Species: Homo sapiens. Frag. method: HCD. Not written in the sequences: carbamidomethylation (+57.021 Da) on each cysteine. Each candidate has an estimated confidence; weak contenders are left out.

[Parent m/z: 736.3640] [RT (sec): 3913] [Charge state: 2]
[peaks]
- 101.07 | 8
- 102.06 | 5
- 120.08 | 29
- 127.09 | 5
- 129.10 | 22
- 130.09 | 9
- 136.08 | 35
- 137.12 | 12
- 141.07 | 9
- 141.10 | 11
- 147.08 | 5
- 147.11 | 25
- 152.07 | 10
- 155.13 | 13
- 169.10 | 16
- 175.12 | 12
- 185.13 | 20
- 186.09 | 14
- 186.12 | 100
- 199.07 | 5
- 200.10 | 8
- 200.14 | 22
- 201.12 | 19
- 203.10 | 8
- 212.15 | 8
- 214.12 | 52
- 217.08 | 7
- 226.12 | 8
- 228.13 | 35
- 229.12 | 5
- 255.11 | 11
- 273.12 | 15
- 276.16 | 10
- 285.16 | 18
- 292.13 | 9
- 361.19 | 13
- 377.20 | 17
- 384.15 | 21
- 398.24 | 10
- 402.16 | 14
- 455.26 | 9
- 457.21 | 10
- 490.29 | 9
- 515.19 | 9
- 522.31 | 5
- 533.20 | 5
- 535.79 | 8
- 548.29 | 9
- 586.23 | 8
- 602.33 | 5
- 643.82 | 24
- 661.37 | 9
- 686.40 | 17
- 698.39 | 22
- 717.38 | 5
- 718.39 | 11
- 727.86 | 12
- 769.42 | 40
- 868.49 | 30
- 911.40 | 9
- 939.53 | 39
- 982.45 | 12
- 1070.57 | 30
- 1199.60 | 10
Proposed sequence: GGASEMAVAHALTEK [very high]
Mods: none; Molecular formula: C61H102N18O22S; Calculated mass: 1470.7137 Da; Mass error: -0.2 ppm; Bonds covered: 12 of 14; From protein: T-complex protein 1 subunit gamma (CCT3, P49368); Location: 411-425; Taxon: Homo sapiens; Stretches of unproven order: G1-A3
Annotation:
102.06,immonium E
129.10,y1-H2O
130.09,y1-NH3
147.11,y1
186.09,b3
255.11,b4-H2O
273.12,b4
276.16,y2
377.20,y3
384.15,b5-H2O
402.16,b5
490.29,y4
515.19,b6-H2O
533.20,b6
535.79,y10++
586.23,b7-H2O
643.82,y12++
698.39,y6
727.86,precursor-NH3++
769.42,y7
868.49,y8
911.40,b10
939.53,y9
982.45,b11
1070.57,y10
1199.60,y11